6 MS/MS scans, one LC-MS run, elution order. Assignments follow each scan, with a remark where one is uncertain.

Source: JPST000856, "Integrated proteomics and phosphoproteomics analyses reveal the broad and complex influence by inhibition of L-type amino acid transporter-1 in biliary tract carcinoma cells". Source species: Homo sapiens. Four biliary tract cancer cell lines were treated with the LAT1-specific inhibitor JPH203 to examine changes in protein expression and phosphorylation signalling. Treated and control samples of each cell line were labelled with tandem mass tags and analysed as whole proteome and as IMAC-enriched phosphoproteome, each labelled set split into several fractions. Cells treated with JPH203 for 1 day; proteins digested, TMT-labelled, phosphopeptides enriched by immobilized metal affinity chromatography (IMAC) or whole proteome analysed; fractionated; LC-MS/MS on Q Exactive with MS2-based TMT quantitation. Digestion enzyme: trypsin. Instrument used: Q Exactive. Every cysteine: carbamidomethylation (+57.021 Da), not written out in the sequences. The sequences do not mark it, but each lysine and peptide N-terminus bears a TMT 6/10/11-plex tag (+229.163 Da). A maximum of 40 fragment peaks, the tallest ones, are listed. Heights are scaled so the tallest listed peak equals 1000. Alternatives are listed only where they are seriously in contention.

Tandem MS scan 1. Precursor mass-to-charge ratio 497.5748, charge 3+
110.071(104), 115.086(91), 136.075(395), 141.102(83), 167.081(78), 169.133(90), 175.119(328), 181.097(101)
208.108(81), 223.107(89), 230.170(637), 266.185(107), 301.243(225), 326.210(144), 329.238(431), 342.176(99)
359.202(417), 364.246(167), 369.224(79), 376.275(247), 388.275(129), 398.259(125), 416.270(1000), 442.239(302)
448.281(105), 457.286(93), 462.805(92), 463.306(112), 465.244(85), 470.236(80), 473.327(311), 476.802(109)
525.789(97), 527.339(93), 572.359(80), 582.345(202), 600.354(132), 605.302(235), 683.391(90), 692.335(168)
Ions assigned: 416.270 -> b_2; 230.170 -> whole tag; 329.238 -> b_1; 359.202 -> y_3; 136.075 -> immonium Y; 175.119 -> y_1; 442.239 -> y_4-H3PO4; 605.302 -> y_5-H3PO4; 301.243 -> a_1; 582.345 -> b_4-H2O; 692.335 -> y_6-H3PO4; 600.354 -> b_4; 388.275 -> a_2; 398.259 -> b_2-H2O; 342.176 -> y_3-NH3; 683.391 -> b_5-H2O; 572.359 -> a_4
Best match: VSPSTSYT(+79.97)PSR
Chance of being right: 99%
Calculated monoisotopic mass: 1489.7017 Da
Organism: Homo sapiens

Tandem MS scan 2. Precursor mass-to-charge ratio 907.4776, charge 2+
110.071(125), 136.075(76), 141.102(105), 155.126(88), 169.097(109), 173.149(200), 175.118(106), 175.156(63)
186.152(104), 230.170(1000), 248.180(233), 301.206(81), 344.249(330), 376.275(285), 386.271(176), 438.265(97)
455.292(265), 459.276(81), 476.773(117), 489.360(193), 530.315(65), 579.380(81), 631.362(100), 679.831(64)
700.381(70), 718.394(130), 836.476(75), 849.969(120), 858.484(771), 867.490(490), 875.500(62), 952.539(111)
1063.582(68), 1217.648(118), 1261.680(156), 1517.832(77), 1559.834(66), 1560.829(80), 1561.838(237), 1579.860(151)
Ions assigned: 230.170 -> whole tag; 858.484 -> precursor-H3PO4++; 376.275 -> y_1; 455.292 -> b_2-H3PO4; 489.360 -> y_2; 386.271 -> b_1; 1261.680 -> y_10; 1063.582 -> y_8; 875.500 -> y_6
Best match: RS(+79.97)PTSTGEAELK
Chance of being right: 98%
Calculated monoisotopic mass: 1812.9388 Da
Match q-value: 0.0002
Organism: Homo sapiens

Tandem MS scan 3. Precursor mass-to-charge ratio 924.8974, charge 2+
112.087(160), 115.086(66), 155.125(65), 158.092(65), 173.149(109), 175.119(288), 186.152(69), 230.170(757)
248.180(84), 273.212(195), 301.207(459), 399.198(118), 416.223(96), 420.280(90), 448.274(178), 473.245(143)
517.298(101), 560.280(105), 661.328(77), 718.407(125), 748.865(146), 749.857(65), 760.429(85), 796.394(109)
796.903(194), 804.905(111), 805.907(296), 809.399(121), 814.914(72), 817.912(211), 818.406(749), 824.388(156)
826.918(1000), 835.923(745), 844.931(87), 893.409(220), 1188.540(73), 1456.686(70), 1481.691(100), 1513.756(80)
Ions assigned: 230.170 -> whole tag; 301.207 -> b_1; 175.119 -> y_1; 893.409 -> y_9-H3PO4; 273.212 -> a_1; 448.274 -> b_2; 112.087 -> immonium R-NH3; 824.388 -> y_8; 473.245 -> y_5; 399.198 -> y_4-NH3; 560.280 -> y_6; 517.298 -> b_3-H3PO4; 416.223 -> y_4; 420.280 -> a_2; 760.429 -> b_5-H3PO4; 661.328 -> y_7; 158.092 -> y_1-NH3
Best match: AFS(+79.97)SRS(+79.97)YTSGPGSR
Chance of being right: 75%
Other possibilities: AFSS(+79.97)RS(+79.97)YTSGPGSR (20%)
These differ only in where the modification sits.
Organism: Homo sapiens

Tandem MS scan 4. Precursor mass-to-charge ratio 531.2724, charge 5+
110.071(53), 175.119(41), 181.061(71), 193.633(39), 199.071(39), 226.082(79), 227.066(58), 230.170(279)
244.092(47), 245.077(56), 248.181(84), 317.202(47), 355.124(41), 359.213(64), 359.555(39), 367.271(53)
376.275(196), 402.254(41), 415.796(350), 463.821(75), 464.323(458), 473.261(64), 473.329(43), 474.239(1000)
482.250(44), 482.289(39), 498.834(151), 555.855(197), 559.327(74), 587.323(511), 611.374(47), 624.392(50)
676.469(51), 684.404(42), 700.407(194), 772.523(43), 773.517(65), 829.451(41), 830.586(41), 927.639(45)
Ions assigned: 474.239 -> b_2; 587.323 -> b_3; 464.323 -> y_4++; 415.796 -> y_3++; 230.170 -> whole tag; 555.855 -> y_6-H3PO4++; 376.275 -> y_1; 700.407 -> b_4; 498.834 -> y_5-H3PO4++; 226.082 -> int(EN-H2O); 559.327 -> a_3; 359.213 -> b_1; 227.066 -> int(ED-H2O); 245.077 -> int(ED); 367.271 -> y_2++; 244.092 -> int(EN); 927.639 -> y_4; 684.404 -> y_8-H3PO4++; 829.451 -> b_5; 830.586 -> y_3
Best match: EDILENEDEQNS(+79.97)PPKK
Chance of being right: 99%
Calculated monoisotopic mass: 2651.3300 Da
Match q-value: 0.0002
Organism: Homo sapiens

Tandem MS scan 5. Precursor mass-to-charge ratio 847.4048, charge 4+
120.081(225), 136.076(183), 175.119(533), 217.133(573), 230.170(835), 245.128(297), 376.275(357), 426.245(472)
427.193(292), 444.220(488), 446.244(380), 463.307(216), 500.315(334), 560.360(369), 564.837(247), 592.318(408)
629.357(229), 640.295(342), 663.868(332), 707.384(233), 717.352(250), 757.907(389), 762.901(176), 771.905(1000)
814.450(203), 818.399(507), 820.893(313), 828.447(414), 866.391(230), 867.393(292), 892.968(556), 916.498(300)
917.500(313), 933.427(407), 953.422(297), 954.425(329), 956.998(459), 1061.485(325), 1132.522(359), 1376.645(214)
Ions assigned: 771.905 -> b_10-H3PO4++; 230.170 -> whole tag; 217.133 -> int(PF-CO); 892.968 -> b_12-H3PO4++; 175.119 -> y_1; 818.399 -> y_8; 444.220 -> y_4; 956.998 -> b_13-H3PO4++; 828.447 -> b_11-H3PO4++; 933.427 -> y_9; 446.244 -> b_2; 1132.522 -> y_11; 640.295 -> y_12++; 500.315 -> b_5++; 663.868 -> b_8-H3PO4++; 1061.485 -> y_10; 820.893 -> b_10++; 245.128 -> int(PF); 427.193 -> y_4-NH3; 717.352 -> y_7; 564.837 -> b_6++; 707.384 -> b_9-H3PO4++; 629.357 -> b_7++; 120.081 -> immonium F; 1376.645 -> y_13
Best match: SEPVKEES(+79.97)SELEQPFAQDTSSVGPDR
Chance of being right: 90%
Other possibilities: SEPVKEESS(+79.97)ELEQPFAQDTSSVGPDR (10%)
These differ only in where the modification sits.
Calculated monoisotopic mass: 3385.5968 Da
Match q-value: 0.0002

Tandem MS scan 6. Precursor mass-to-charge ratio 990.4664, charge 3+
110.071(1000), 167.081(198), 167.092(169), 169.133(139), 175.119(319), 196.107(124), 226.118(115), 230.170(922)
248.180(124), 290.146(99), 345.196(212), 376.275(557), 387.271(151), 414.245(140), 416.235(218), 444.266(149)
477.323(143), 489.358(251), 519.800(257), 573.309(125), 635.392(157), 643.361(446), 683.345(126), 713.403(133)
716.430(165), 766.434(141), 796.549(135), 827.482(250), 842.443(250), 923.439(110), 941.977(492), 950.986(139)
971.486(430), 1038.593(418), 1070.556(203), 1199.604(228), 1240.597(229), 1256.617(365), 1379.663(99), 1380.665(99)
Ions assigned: 110.071 -> immonium H; 230.170 -> whole tag; 376.275 -> y_1; 971.486 -> b_7; 1256.617 -> b_10; 842.443 -> b_6; 1199.604 -> b_9; 416.235 -> b_2; 345.196 -> b_1; 1070.556 -> b_8; 635.392 -> y_4; 477.323 -> y_2; 766.434 -> y_5; 713.403 -> b_5; 1380.665 -> y_12-H3PO4 M+1; 1379.663 -> y_12-H3PO4
Best match: DAPSLEEVEGHVADGSAT(+79.97)EMGTTK
Chance of being right: 55%
Other possibilities: DAPSLEEVEGHVADGS(+79.97)ATEMGTTK (40%)
These differ only in where the modification sits.
Organism: Homo sapiens